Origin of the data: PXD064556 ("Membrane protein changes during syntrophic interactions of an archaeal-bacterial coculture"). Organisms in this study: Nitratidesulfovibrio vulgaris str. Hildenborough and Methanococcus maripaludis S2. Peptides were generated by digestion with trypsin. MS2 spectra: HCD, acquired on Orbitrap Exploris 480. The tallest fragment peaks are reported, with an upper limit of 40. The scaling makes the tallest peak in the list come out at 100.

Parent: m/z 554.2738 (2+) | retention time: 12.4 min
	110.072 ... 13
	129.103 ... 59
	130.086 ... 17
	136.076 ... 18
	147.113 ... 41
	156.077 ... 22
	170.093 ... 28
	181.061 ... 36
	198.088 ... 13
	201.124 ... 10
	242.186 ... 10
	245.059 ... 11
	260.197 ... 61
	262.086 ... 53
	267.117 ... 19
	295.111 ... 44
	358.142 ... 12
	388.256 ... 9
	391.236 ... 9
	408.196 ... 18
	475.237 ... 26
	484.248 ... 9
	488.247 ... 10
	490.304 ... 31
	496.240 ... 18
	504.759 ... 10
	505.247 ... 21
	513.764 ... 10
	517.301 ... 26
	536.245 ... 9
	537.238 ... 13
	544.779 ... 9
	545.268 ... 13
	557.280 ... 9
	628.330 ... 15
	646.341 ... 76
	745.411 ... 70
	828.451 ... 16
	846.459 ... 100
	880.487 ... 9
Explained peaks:
147.113: y(1)
260.197: y(2)
388.256: y(3)
517.301: y(4)
646.341: y(5)
745.411: y(6)
846.459: y(7)
262.086: b(2)
129.103: y(1)-H2O
130.086: y(1)-NH3
242.186: y(2)-H2O
628.330: y(5)-H2O
828.451: y(7)-H2O
488.247: y(8)-H2O++
198.088: b(2)-CH4SO
245.059: b(2)-NH3
545.268: precursor-H2O++
201.124: TV internal
Interpretation: NM[Oxidation]TVEEQLK (confidence 99%)
PTMs: oxidation on M2; Backbone bonds with an ion: 7 of 8; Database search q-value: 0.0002; Protein's organism: Methanococcus maripaludis; Observed mass: 1106.533 Da; Residues the ladder does not order: N1-M2